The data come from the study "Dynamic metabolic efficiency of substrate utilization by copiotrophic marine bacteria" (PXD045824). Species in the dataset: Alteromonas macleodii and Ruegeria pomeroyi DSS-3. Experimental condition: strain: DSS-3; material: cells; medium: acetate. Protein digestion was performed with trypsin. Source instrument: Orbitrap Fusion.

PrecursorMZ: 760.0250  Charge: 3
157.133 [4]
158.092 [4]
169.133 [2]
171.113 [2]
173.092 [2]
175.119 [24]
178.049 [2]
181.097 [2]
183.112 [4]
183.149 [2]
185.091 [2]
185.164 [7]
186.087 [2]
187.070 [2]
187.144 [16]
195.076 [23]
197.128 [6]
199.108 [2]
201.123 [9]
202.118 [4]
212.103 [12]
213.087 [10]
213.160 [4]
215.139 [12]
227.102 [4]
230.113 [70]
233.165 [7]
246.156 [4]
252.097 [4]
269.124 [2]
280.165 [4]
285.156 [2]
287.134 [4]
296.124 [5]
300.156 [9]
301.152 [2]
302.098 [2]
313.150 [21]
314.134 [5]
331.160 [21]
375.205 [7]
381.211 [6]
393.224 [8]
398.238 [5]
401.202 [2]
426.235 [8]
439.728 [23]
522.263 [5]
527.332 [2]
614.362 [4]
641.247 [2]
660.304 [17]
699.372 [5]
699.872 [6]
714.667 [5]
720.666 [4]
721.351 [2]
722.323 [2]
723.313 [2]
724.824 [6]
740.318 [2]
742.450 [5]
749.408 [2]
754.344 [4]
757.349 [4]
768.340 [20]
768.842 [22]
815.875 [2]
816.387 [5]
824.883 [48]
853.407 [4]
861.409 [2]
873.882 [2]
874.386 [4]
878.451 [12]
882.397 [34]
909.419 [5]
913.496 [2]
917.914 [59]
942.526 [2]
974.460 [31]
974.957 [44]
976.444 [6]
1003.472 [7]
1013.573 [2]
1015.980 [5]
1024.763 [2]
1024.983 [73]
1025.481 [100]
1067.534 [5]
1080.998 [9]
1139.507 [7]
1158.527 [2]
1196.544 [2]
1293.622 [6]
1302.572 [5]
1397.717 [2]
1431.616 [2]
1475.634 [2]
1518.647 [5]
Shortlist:
* TQTLADLSEYYDEAREFAR (very high)
Modified residues: none | Chemical formula: C99H148N26O36 | Bond coverage: 14 of 18 | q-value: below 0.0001 | Source protein: AMP nucleosidase (SPO3342, Q5LN70) | Location: 103-121 | Organism: Ruegeria pomeroyi
Labelled peaks: 158.092 y1-17 | 175.119 y1 | 183.112 int(LS-18) | 187.070 int(AD) | 187.144 int(TL-28) | 197.128 int(TL-18) | 201.123 int(LS) | 202.118 a2 | 212.103 b2-18 | 213.087 b2-17 | 215.139 int(TL) | 230.113 b2 | 246.156 y2 | 300.156 int(LAD) | 313.150 b3-18 | 314.134 b3-17 | 331.160 b3 | 375.205 y6(2+) | 393.224 y3 | 401.202 int(TLAD) | 426.235 b4-18 | 439.728 y7(2+) | 522.263 y4 | 660.304 y10(2+) | 724.824 y11(2+) | 749.408 y6 | 754.344 p-17(3+) | 768.340 y12(2+) | 768.842 y12(2+)+i | 815.875 y13-18(2+) | 824.883 y13(2+) | 873.882 y14-17(2+) | 874.386 y14-17(2+)+i | 878.451 y7 | 882.397 y14(2+) | 917.914 y15(2+) | 974.460 y16(2+) | 974.957 y16(2+)+i | 976.444 y8-17 | 1015.980 y17-18(2+) | 1024.983 y17(2+) | 1025.481 y17(2+)+i | 1139.507 y9-17 | 1302.572 y10-17 | 1431.616 y11-17 | 1518.647 y12-17